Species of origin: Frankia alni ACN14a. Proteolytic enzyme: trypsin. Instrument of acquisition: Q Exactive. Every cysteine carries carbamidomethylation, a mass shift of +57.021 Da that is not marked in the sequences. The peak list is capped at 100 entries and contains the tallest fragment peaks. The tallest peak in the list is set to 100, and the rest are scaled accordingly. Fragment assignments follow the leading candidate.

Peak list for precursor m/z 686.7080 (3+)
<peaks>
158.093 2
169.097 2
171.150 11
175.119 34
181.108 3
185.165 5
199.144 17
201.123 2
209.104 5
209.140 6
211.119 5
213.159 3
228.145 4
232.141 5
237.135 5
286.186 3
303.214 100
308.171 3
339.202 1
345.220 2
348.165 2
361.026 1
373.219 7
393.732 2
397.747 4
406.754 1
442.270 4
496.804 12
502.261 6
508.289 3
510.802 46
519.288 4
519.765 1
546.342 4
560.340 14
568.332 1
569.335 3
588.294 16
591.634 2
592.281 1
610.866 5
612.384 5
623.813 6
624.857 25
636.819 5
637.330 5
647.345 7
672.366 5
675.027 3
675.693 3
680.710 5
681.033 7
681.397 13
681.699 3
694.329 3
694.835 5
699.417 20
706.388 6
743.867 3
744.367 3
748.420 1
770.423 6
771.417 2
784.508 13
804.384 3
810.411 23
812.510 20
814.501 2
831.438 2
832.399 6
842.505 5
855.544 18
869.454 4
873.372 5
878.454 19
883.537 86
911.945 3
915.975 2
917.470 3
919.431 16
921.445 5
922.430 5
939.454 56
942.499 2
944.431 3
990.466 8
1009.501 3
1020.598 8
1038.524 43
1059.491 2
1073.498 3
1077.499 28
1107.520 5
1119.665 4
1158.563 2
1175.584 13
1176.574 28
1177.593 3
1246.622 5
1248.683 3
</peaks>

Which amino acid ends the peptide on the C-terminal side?
R, that is, arginine.

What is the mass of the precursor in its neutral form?
The m/z less the proton mass (1.00728), all multiplied by 3, is 2057.102 Da.

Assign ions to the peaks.
y2	303.214
b9	883.537
y7	939.454
b10++	510.802
y8	1038.524
y1	175.119
b12++	624.857
y6	810.411
b7	699.417
b16++	878.454
a9	855.544
y9++	588.294
b11++	560.340
b7-H2O	681.397
y9	1175.584
b10	1020.598
y5	647.345
precursor-NH3+++	681.033
b13++	706.388
b14++	770.423
HV-CO internal	209.140
y4-NH3	502.261
y10++	623.813
HV internal	237.135
precursor-H2O+++	680.710
b2-NH3	211.119
AH internal	209.104
y7-NH3	922.430
y7-H2O	921.445
y10	1246.622
b6	612.384
b11	1119.665
b9++	442.270
b16-H2O++	869.454
y4	519.288
b8-H2O++	397.747
b2	228.145
AHV internal	308.171
AH-CO internal	181.108
y2-NH3	286.186
y9-NH3	1158.563
y1-NH3	158.093
IS internal	201.123
y13-H2O++	771.417
b17++	942.499
y8++	519.765
b8++	406.754

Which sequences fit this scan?
ARGITISIAHVEYQTDKR [0.99]

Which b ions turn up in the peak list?
b2, b6, b7, b8, b9, b10, b11, b12, b13, b14, b16 and b17.

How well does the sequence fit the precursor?
Theoretical m/z 686.7079; mass error +0.2 ppm.